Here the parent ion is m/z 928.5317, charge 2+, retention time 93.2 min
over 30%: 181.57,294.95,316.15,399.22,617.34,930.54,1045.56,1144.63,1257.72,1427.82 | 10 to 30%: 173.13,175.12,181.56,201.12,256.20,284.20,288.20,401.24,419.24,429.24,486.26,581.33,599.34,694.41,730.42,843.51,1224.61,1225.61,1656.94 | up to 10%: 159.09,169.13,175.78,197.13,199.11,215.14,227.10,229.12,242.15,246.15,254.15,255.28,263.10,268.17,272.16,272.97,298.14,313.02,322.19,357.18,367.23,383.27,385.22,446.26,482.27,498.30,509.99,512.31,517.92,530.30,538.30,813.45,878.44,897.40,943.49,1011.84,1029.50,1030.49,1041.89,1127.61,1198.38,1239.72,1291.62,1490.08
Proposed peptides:
1) TVDIK[Acetyl]IVDSILSQNLR (confidence 99%)
Mods: acetylation on K5 | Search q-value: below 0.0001 | From protein: Nucleoporin NUP120 (NUP120, P35729) | Protein positions: 939-954
Assigned peaks: 175.12 y1; 288.20 y2; 617.34 y5; 730.42 y6; 843.51 y7; 930.54 y8; 1045.56 y9; 1144.63 y10; 1257.72 y11; 1427.82 y12; 201.12 b2; 316.15 b3; 429.24 b4; 599.34 b5; 1239.72 b11; 385.22 y3-NH3; 1127.61 y10-NH3; 298.14 b3-H2O; 581.33 b5-H2O; 694.41 b6-H2O; 173.13 a2; 401.24 a4; 229.12 int DI; 256.20 int IK[Acetyl]-CO; 284.20 int IK[Acetyl]; 383.27 int K[Acetyl]IV; 399.22 int DIK[Acetyl]; 498.30 int VDIK[Acetyl]; 512.31 int DIK[Acetyl]I

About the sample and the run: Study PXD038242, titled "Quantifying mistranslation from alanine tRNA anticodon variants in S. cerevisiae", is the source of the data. The sample under study is from Saccharomyces cerevisiae. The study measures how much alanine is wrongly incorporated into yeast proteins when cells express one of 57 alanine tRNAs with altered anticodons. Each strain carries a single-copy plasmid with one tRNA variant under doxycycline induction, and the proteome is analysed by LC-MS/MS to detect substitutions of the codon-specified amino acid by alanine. Recorded for this sample: material: cells; medium: medium lacking leucine and uracil. Proteolysis was carried out with trypsin. Acquisition: HCD on Orbitrap Eclipse.